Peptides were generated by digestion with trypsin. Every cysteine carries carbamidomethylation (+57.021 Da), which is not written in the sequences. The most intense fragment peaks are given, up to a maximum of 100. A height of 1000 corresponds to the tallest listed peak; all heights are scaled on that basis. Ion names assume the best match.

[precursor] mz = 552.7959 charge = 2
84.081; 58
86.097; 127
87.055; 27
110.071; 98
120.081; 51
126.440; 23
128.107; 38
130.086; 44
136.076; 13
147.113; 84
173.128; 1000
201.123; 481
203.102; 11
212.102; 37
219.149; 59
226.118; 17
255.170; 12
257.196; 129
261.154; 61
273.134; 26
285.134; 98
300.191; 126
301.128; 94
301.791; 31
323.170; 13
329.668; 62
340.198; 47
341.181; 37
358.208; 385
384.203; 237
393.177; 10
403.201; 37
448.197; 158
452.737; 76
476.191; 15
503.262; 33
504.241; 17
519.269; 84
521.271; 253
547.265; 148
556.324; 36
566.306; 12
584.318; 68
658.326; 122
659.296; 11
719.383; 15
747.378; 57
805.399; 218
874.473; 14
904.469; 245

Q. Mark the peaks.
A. imm(K-NH3) (84.08), imm(L/I) (86.10), imm(N) (87.06), imm(H) (110.07), imm(F) (120.08), y1-NH3 (130.09), imm(Y) (136.08), y1 (147.11), a2 (173.13), b2 (201.12), internal-PN (212.10), y2 (261.15), internal-HY-CO (273.13), internal-FH (285.13), b3 (300.19), internal-HY (301.13), y5++ (329.67), y3-H2O (340.20), y3-NH3 (341.18), y3 (358.21), internal-VFH (384.20), y6++ (403.20), internal-FHY (448.20), y7++ (452.74), y4-H2O (503.26), y4-NH3 (504.24), y4 (521.27), internal-VFHY (547.27), a5 (556.32), b5-H2O (566.31), b5 (584.32), y5 (658.33), a6 (719.38), b6 (747.38), y6 (805.40), y7 (904.47)

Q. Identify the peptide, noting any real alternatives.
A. SIVFHYPNK, high, 99%

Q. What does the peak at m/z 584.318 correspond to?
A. Peak at m/z 584.318, assigned b5: the first 5 residues (SIVFH), charge 1+.

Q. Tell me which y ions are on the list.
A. y1, y2, y3, y4, y5, y6 and y7.

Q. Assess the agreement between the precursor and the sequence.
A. Calculation gives m/z 552.7955, hence an error of +0.8 ppm.

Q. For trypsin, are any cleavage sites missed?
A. Missed sites: 0.